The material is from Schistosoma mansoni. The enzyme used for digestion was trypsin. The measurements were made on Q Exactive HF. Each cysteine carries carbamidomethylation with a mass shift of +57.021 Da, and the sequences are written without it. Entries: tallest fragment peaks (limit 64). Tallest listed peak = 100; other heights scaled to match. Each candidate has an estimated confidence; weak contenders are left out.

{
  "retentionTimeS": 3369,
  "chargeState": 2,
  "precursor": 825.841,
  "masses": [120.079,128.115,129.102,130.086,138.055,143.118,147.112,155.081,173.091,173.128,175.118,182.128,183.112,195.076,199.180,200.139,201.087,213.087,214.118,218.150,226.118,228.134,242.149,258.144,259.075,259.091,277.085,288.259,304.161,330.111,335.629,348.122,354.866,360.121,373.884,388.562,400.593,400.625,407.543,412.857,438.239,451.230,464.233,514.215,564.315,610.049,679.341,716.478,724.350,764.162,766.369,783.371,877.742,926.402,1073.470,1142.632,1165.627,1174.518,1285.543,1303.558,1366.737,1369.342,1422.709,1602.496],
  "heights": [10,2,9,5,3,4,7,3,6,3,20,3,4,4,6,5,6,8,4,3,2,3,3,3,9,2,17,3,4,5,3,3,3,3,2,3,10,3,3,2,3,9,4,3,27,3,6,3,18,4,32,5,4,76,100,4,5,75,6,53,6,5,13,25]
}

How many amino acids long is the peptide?
Peptide length = 13 residues.

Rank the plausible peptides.
AEM[Oxidation]ETFCSDLFER [0.99]

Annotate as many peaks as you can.
imm. F (120.08) | a2 (173.09) | y1 (175.12) | b2 (201.09) | int EM[Oxidation]-18 (259.08) | int EM[Oxidation] (277.09) | y2 (304.16) | b3-18 (330.11) | b3 (348.12) | y3 (451.23) | b5-64 (514.22) | y4 (564.32) | y5 (679.34) | y6 (766.37) | y7 (926.40) | y8 (1073.47) | y9 (1174.52) | y10-18 (1285.54) | y10 (1303.56)

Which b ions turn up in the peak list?
b2 and b3.

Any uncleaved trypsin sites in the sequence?
Zero missed sites.

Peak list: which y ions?
y1, y2, y3, y4, y5, y6, y7, y8, y9 and y10.